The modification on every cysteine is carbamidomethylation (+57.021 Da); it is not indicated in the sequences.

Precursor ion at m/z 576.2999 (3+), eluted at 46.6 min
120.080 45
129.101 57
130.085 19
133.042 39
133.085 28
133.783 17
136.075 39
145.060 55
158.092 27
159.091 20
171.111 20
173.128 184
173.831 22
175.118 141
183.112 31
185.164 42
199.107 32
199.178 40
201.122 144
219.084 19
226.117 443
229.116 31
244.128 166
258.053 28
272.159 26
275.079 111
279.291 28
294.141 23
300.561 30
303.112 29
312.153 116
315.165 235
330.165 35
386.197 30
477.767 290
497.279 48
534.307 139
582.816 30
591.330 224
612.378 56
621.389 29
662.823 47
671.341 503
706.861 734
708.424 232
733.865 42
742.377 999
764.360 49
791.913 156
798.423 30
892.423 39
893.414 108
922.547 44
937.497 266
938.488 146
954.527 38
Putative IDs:
- (carb)-TVAACNLPIVRGPCR (99%)
Theoretical neutral mass: 1725.8767 Da
From protein: Protein AMBP (AMBP, P02760)
Protein positions: 283-297
Observed mass: 1725.878 Da
Fragment assignments:
120.080 45 unassigned
129.101 57 unassigned
130.085 19 unassigned
133.042 39 C(cam) immonium
133.085 28 unassigned
133.783 17 unassigned
136.075 39 unassigned
145.060 55 b1
158.092 27 y1-17
159.091 20 unassigned
171.111 20 internal VA
173.128 184 unassigned
173.831 22 unassigned
175.118 141 y1
183.112 31 unassigned
185.164 42 unassigned
199.107 32 unassigned
199.178 40 unassigned
201.122 144 unassigned
219.084 19 unassigned
226.117 443 b2-18
229.116 31 unassigned
244.128 166 b2
258.053 28 unassigned
272.159 26 unassigned
275.079 111 internal CN
279.291 28 unassigned
294.141 23 unassigned
300.561 30 unassigned
303.112 29 internal AAC
312.153 116 unassigned
315.165 235 b3
330.165 35 unassigned
386.197 30 b4
477.767 290 y8^2
497.279 48 unassigned
534.307 139 y9^2
582.816 30 y10-17^2
591.330 224 y10^2
612.378 56 unassigned
621.389 29 unassigned
662.823 47 y11-17^2
671.341 503 y11^2
706.861 734 y12^2
708.424 232 unassigned
733.865 42 y13-17^2
742.377 999 y13^2
764.360 49 unassigned
791.913 156 y14^2
798.423 30 unassigned
892.423 39 unassigned
893.414 108 unassigned
922.547 44 unassigned
937.497 266 y8-17
938.488 146 unassigned
954.527 38 y8

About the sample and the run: organism=Homo sapiens. The protein sample was treated with trypsin for digestion. Fragmentation method: HCD.